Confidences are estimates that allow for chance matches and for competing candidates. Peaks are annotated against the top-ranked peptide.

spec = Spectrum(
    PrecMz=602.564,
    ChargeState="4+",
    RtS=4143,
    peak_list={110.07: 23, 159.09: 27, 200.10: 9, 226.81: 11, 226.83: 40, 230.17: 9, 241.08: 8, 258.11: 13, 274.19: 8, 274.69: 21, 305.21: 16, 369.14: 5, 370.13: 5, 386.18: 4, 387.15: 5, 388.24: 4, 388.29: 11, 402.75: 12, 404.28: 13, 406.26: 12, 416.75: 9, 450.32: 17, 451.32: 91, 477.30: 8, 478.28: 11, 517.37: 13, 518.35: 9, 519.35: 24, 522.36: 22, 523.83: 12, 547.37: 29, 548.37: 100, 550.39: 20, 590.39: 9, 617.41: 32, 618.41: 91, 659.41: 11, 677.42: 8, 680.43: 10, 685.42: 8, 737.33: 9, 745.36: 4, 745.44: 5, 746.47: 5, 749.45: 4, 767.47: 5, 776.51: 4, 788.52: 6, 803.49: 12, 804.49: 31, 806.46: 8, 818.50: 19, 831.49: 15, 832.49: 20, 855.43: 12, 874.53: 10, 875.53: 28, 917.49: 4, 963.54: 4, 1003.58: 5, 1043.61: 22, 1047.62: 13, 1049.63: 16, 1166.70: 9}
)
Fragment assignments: 451.32 (y1+); 522.36 (y2+); 685.42 (y3+); 404.28 (b1+); 517.37 (b2+); 680.43 (b3+); 767.47 (b4+); 749.45 (b4-H2O+); 305.21 (whole tag)
Possible sequences:
1. [TMTpro]-VIYSTYESNETMYAK[TMTpro] | very strong, 99%
Modified residues: a TMTpro tag on the N-terminus and a TMTpro tag on K15; Chemical formula: C96[13C]14H169N19[15N]4O34S; Share of listed intensity explained: 17%; Cleavages seen: 7 of 14; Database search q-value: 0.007; Neutral mass: 2406.227 Da

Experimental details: The protein sample was treated with trypsin for digestion. For these measurements the instrument was Orbitrap Fusion Lumos.